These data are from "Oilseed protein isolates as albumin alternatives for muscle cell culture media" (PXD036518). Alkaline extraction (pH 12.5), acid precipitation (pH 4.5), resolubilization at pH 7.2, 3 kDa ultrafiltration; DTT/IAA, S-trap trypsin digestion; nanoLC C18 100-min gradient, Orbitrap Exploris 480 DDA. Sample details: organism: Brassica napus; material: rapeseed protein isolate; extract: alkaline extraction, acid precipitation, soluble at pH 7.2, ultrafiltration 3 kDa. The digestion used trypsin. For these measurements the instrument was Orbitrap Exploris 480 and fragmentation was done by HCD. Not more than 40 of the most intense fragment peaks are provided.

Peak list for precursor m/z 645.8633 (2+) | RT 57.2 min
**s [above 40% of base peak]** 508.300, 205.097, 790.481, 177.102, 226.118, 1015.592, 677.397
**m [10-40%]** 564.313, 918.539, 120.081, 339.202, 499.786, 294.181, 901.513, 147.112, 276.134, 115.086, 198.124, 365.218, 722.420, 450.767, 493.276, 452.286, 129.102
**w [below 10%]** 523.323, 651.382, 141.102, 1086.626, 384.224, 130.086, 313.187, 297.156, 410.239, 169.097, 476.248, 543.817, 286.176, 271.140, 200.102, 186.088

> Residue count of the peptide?
It contains 12 residues.

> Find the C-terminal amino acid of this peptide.
Lysine, K.

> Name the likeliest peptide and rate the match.
#1 GFAPQILAQAFK (99%)

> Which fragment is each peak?
immonium F	120.08
y1-H2O	129.10
y1-NH3	130.09
AP-CO internal	141.10
y1	147.11
AP internal	169.10
a2	177.10
PQ-CO internal	198.12
AQ internal	200.10
b2	205.10
PQ internal	226.12
AQA internal	271.14
b3	276.13
y2	294.18
APQ internal	297.16
LAQ internal	313.19
y6++	339.20
y3	365.22
LAQA internal	384.22
APQI internal	410.24
PQIL internal	452.29
y4-NH3	476.25
y4	493.28
y9-NH3++	499.79
y9++	508.30
PQILA internal	523.32
y10++	543.82
y5	564.31
PQILAQ internal	651.38
y6	677.40
y7	790.48
y8-NH3	901.51
y8	918.54
y9	1015.59
y10	1086.63